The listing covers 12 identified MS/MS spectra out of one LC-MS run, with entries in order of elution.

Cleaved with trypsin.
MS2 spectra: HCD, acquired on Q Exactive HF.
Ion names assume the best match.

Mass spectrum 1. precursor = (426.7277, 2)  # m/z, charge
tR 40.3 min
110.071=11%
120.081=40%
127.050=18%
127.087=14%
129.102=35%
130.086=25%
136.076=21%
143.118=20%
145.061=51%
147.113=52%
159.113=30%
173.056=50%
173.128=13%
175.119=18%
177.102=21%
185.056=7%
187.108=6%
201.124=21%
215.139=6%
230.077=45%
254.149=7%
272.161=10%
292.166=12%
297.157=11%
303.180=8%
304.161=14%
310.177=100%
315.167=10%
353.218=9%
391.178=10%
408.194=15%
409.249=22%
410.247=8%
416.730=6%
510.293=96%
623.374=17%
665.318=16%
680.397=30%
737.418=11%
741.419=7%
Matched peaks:
y_1 +K: 147.113
y_2 +Y: 310.177
y_3 +V: 409.249
y_4 +T: 510.293
y_5 +I: 623.374
y_6 +G: 680.397
y_7 +G: 737.418
b_2 +DG: 173.056
b_3 +G: 230.077
y_1-H2O: 129.102
y_1-NH3: 130.086
y_2-H2O: 292.166
a_2: 145.061
int(TV-CO): 173.128
int(TV): 201.124
int(IT): 215.139
int(GIT-H2O): 254.149
int(GIT): 272.161
Imm-Y: 136.076
Leading candidate: DGGITVYK (prob. 99%)
Mass error: +2.3 ppm | Cleavages seen: 7 of 7

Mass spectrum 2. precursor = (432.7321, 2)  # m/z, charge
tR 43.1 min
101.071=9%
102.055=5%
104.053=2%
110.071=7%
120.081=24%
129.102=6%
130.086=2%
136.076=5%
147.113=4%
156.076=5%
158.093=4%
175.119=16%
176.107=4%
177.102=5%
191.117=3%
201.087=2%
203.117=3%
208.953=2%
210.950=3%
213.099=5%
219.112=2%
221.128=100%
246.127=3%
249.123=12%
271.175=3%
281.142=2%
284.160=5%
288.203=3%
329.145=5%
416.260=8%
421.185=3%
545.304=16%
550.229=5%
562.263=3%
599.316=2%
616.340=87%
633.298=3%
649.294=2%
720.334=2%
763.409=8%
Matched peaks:
y_1 +R: 175.119
y_2 +I: 288.203
y_3 +Q: 416.260
y_4 +E: 545.304
y_5 +A: 616.340
y_6 +F: 763.409
b_2 +TF: 249.123
y_1-NH3: 158.093
y_2-NH3: 271.175
y_5-NH3: 599.316
a_2: 221.128
int(FA-CO): 191.117
int(AE): 201.087
int(FA): 219.112
int(AEQ): 329.145
Imm-Q: 101.071
Imm-E: 102.055
Imm-F: 120.081
Leading candidate: TFAEQIR (prob. 99%)
Mass error: -0.5 ppm | Cleavages seen: 6 of 6
Apparently also in the isolation window: QALHEAVEMDR [z=3] - y_3 421.185, y_4 550.229, y_5 649.294, y_6 720.334

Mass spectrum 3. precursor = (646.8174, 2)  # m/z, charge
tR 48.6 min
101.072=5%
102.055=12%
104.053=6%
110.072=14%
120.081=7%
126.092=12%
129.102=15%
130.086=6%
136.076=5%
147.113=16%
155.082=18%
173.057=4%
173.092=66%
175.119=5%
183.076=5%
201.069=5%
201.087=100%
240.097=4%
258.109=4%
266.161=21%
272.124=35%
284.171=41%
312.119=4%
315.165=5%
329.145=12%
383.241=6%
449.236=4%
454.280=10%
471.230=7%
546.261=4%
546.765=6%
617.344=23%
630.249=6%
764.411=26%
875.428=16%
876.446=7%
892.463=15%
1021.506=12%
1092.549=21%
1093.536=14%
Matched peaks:
y_1 +K: 147.113
y_2 +H: 284.171
y_3 +V: 383.241
y_4 +A: 454.280
y_5 +Y: 617.344
y_6 +F: 764.411
y_7 +Q: 892.463
y_8 +E: 1021.506
y_9 +A: 1092.549
b_2 +AE: 201.087
b_3 +A: 272.124
y_1-H2O: 129.102
y_1-NH3: 130.086
y_2-H2O: 266.161
y_7-NH3: 875.428
b_2-H2O: 183.076
a_2: 173.092
int(EQ-H2O): 240.097
int(EQ): 258.109
int(AEQ): 329.145
Imm-Q: 101.072
Imm-E: 102.055
Imm-H: 110.072
Imm-F: 120.081
Imm-Y: 136.076
Leading candidate: AEAEQFYAVHK (prob. 99%)
Mass error: +0.4 ppm | Cleavages seen: 9 of 10

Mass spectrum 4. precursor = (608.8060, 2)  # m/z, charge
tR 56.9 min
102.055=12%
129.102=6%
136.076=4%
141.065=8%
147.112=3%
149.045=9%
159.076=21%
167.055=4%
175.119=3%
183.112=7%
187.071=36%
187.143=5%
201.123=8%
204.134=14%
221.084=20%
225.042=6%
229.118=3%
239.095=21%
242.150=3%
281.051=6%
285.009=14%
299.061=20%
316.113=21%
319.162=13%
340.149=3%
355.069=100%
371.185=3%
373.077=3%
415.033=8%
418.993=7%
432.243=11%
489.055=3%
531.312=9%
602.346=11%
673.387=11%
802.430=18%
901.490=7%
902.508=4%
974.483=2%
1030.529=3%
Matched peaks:
y_1 +K: 147.112
y_2 +G: 204.134
y_3 +D: 319.162
y_4 +I: 432.243
y_5 +V: 531.312
y_6 +A: 602.346
y_7 +A: 673.387
y_8 +E: 802.430
y_9 +V: 901.490
y_10 +E: 1030.529
b_2 +GE: 187.071
b_3 +E: 316.113
y_1-H2O: 129.102
a_2: 159.076
int(AAV): 242.150
Imm-E: 102.055
Leading candidate: GEEVEAAVIDGK (prob. 99%)
Mass error: -0.7 ppm | Cleavages seen: 10 of 11

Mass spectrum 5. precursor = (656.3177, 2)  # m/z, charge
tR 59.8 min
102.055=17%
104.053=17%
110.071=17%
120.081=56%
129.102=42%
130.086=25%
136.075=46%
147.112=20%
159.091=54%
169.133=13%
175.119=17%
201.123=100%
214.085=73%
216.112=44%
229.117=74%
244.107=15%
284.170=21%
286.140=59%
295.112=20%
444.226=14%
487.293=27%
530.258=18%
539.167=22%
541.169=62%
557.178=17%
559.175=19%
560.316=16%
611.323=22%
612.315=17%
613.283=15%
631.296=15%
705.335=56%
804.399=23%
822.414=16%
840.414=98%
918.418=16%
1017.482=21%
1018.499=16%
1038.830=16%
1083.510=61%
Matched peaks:
y_1 +K: 147.112
y_2 +H: 284.170
y_5 +EEA: 613.283
y_8 +GGI: 840.414
y_10 +GW: 1083.510
b_2 +VE: 229.117
b_3 +G: 286.140
y_1-H2O: 129.102
y_1-NH3: 130.086
y_8-H2O: 822.414
a_2: 201.123
int(GW-CO): 216.112
int(GW): 244.107
Imm-E: 102.055
Imm-H: 110.071
Imm-W: 159.091
Leading candidate: VEGWGGIEEAHK (prob. 98%)
Mass error: -3.6 ppm | Cleavages seen: 6 of 11

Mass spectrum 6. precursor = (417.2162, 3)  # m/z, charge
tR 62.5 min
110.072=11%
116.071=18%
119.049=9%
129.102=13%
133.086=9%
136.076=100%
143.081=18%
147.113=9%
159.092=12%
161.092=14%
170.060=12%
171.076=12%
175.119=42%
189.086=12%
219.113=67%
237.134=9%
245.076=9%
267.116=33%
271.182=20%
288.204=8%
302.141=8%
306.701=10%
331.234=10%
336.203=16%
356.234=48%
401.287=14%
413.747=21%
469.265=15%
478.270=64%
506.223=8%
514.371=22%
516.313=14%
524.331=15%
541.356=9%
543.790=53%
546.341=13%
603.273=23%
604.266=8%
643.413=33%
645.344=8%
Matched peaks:
y_1 +R: 175.119
y_4 +PLR: 541.356
y_4 2+: 271.182
y_5 2+ +A: 306.701
y_6 2+ +V: 356.234
y_7 2+ +D: 413.747
y_8 2+ +E: 478.270
y_9 2+ +M: 543.790
y_4-NH3: 524.331
y_8-H2O 2+: 469.265
a_2: 267.116
int(ED): 245.076
Imm-Y: 136.076
Leading candidate: YMEDVAPLRR (prob. 99%)
Mass error: -1.4 ppm | Cleavages seen: 7 of 9
Apparently also in the isolation window: HVVPIVPDESR [z=3] - b_2 237.134, b_3 336.203, y_4 506.223, b_5 546.341, y_5 603.273

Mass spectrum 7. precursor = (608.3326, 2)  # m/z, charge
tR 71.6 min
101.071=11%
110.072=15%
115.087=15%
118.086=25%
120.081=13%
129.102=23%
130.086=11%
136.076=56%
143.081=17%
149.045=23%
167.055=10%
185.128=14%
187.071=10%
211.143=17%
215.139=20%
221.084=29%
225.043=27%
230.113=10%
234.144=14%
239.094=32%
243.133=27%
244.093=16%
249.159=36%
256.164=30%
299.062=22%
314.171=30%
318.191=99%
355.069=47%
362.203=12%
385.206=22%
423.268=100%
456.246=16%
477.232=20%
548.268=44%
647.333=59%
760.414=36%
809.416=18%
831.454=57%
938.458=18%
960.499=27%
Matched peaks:
y_2 +SK: 234.144
y_3 +Q: 362.203
y_4 +D: 477.232
y_5 +A: 548.268
y_6 +V: 647.333
y_7 +I: 760.414
y_8 +A: 831.454
y_9 +E: 960.499
b_2 +AA: 143.081
b_3 +L: 256.164
b_4 +E: 385.206
b_5 +A: 456.246
y_1-H2O: 129.102
y_1-NH3: 130.086
a_2: 115.087
int(ALE): 314.171
Imm-Q: 101.071
Leading candidate: AALEAIVADQSK (prob. 99%)
Mass error: -0.0 ppm | Cleavages seen: 9 of 11

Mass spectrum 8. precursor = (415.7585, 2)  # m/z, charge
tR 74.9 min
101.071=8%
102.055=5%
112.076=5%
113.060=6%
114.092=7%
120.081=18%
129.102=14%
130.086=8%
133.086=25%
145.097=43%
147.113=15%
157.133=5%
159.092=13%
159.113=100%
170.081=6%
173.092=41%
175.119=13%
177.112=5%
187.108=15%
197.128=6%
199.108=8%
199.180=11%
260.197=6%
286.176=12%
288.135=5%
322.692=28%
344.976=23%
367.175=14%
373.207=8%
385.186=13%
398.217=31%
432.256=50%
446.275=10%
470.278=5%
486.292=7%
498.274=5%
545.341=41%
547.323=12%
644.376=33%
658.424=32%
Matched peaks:
y_1 +R: 175.119
y_4 +GLS: 432.256
y_5 +L: 545.341
y_6 +L: 658.424
b_2 +TA: 173.092
b_3 +L: 286.176
a_2: 145.097
Leading candidate: TALLGLSR (prob. 98%)
Mass error: +0.4 ppm | Cleavages seen: 4 of 7

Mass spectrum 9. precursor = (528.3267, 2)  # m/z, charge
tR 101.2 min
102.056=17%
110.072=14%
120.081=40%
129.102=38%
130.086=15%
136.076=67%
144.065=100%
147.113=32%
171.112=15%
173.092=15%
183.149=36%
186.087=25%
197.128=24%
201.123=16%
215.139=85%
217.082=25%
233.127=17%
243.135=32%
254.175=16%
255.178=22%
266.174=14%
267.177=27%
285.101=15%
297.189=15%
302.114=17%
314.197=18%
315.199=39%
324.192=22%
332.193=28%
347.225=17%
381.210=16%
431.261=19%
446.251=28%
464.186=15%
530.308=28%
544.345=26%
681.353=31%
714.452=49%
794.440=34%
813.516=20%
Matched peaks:
y_1 +K: 147.113
y_3 +AN: 332.193
y_4 +V: 431.261
y_5 +L: 544.345
y_7 +GL: 714.452
y_8 +V: 813.516
b_2 +EL: 243.135
y_1-H2O: 129.102
y_1-NH3: 130.086
b_3-H2O: 324.192
b_4-H2O: 381.210
a_1: 102.056
a_2: 215.139
Leading candidate: ELVGLLVANK (prob. 99%)
Mass error: +0.2 ppm | Cleavages seen: 6 of 9

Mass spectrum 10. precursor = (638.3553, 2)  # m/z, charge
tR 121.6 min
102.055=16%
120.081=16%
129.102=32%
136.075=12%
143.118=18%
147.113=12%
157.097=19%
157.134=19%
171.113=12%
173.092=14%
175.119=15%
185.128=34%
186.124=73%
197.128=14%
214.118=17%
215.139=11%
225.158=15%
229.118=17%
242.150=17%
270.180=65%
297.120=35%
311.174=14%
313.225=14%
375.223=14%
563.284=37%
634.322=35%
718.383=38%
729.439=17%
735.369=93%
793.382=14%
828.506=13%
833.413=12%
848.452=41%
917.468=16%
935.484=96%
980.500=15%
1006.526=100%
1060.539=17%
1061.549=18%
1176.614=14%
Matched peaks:
y_1 +K: 147.113
y_3 +LD: 375.223
y_5 +GM: 563.284
y_6 +A: 634.322
y_7 +T: 735.369
y_8 +L: 848.452
y_9 +S: 935.484
y_10 +A: 1006.526
b_2 +VG: 157.097
b_3 +L: 270.180
y_9-H2O: 917.468
a_2: 129.102
int(GL-CO): 143.118
int(LA-CO): 157.134
int(GL): 171.113
int(TA): 173.092
int(LA): 185.128
int(LT-H2O): 197.128
int(LT): 215.139
int(LD): 229.118
int(GLA): 242.150
Leading candidate: VGLASLTAGMLDK (prob. 99%)
Mass error: +4.4 ppm | Cleavages seen: 9 of 12

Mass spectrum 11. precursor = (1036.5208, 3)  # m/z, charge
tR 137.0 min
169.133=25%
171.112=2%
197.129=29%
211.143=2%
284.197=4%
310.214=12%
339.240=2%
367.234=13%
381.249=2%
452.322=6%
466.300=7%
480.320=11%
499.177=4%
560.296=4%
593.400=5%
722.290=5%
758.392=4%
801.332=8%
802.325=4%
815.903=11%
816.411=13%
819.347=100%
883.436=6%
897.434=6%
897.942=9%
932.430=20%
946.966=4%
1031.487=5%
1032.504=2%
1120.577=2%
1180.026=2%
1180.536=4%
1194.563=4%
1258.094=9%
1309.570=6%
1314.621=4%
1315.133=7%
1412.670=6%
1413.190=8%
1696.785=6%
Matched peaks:
y_7: 722.290
y_8 +P: 819.347
y_9 +I: 932.430
y_10 +V: 1031.487
y_11 +Y: 1194.563
y_12 +D: 1309.570
y_22 2+: 1180.026
y_24 2+ +GV: 1258.094
y_25 2+ +I: 1314.621
y_27 2+ +PV: 1412.670
b_2 +LG: 171.112
b_3 +I: 284.197
b_4 +P: 381.249
b_5 +V: 480.320
b_6 +I: 593.400
y_8-H2O: 801.332
y_8-NH3: 802.325
a_5: 452.322
int(PV-CO): 169.133
int(PV): 197.129
int(IP): 211.143
int(IPV): 310.214
int(GIPV): 367.234
int(PVIGV): 466.300
int(PGNDD): 499.177
y_22 2+ iso1: 1180.536
y_25 2+ iso1: 1315.133
Leading candidate: LGIPVIGVVDTNHSPEGIDYVIPGNDDSSK (prob. 90%)
Mass error: -1.7 ppm | Cleavages seen: 12 of 29

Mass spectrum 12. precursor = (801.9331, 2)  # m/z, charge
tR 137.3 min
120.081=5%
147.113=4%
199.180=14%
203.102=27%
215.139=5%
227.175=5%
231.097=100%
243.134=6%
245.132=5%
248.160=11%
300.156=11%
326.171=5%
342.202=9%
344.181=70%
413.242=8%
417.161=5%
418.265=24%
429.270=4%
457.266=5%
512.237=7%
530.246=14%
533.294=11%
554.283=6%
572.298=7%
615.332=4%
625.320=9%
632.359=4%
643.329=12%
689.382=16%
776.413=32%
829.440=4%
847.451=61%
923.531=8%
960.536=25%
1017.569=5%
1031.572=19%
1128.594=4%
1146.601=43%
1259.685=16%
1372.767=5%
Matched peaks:
y_1 +K: 147.113
y_2 +T: 248.160
y_4 +GL: 418.265
y_5 +D: 533.294
y_6 +V: 632.359
y_7 +G: 689.382
y_8 +S: 776.413
y_9 +A: 847.451
y_10 +I: 960.536
y_11 +A: 1031.572
y_12 +D: 1146.601
y_13 +I: 1259.685
y_14 +L: 1372.767
b_2 +TE: 231.097
b_3 +L: 344.181
b_4 +I: 457.266
b_5 +D: 572.298
b_6 +A: 643.329
y_6-NH3: 615.332
y_9-H2O: 829.440
y_12-H2O: 1128.594
b_3-H2O: 326.171
b_5-H2O: 554.283
b_6-H2O: 625.320
a_2: 203.102
a_4: 429.270
int(LI-CO): 199.180
int(LT): 215.139
int(LI): 227.175
int(EL): 243.134
int(IDA): 300.156
int(LID): 342.202
int(LIDA): 413.242
Leading candidate: TELIDAIASGVDGLTK (prob. 99%)
Mass error: +0.3 ppm | Cleavages seen: 13 of 15